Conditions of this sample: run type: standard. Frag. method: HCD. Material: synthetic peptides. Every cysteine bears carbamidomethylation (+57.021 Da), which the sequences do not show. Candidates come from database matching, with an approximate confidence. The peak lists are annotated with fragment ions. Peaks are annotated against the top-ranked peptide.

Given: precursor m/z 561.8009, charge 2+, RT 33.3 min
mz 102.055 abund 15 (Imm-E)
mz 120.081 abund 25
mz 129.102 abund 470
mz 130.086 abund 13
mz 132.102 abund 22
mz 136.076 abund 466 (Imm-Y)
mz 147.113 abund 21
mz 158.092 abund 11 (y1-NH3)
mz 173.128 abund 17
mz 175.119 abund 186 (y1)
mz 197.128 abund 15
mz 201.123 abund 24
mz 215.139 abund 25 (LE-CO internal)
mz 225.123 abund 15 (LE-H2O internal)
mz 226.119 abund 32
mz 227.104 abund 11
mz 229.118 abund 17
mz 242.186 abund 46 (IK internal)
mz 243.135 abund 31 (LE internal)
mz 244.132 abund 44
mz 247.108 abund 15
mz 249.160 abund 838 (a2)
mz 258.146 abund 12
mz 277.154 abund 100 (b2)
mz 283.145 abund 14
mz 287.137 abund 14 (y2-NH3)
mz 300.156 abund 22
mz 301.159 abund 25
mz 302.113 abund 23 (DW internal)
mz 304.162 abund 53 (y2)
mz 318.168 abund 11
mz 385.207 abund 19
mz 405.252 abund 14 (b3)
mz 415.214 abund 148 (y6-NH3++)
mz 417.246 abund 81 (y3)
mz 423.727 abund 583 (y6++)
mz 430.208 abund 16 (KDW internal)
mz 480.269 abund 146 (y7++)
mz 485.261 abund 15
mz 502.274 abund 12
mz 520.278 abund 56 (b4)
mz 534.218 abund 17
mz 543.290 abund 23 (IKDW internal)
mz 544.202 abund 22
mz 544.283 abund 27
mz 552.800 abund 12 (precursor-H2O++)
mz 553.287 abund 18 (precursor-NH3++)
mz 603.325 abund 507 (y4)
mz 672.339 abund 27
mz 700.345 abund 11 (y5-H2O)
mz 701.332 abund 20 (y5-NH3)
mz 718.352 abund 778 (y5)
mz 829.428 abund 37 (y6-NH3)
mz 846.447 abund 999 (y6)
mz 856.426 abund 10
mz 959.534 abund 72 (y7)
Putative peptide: YIKDWLER
Certainty: 99%
Runners-up: none
Elemental formula: C53H79N13O14
Bonds covered: 7 of 7
Residues whose order the peaks leave open: none